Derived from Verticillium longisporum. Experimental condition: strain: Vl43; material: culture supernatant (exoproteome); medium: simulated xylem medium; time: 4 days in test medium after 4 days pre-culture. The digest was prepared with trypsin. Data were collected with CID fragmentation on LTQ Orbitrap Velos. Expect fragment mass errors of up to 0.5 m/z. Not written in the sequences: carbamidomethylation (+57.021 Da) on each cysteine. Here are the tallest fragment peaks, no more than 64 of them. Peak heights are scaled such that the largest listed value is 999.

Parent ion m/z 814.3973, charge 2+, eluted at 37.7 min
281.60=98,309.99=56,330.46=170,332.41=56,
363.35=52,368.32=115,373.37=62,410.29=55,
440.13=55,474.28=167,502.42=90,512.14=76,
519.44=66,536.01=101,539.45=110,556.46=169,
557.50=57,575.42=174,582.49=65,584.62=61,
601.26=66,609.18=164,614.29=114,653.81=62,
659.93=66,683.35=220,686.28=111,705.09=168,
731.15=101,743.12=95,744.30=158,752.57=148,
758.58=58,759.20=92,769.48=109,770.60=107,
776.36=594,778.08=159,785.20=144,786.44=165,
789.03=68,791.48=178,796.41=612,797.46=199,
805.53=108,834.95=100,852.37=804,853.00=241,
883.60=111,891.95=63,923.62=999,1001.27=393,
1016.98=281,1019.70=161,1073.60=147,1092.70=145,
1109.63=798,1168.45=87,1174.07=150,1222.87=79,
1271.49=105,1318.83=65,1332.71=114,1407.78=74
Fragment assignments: y4 (332.41) | b5-NH3 (502.42) | b5 (519.44) | y6 (609.18) | y13-H2O++ (659.93) | b6 (705.09) | b7-H2O (758.58) | b7-NH3 (759.20) | b7 (776.36) | precursor-H2O++ (805.53) | y9 (852.37) | y10 (923.62) | b10 (1019.70) | y11 (1109.63) | y13-H2O (1318.83) | b14-NH3 (1407.78)
Interpretation: AGYQVWAGSVYNAGGK [very likely, 90%]
Theoretical neutral mass: 1626.7791 Da | Bonds covered: 5 of 15 | Measured neutral mass: 1626.780 Da | Order not shown by the fragments: A1-V5, G8-V10, Y11-N12, A13-K16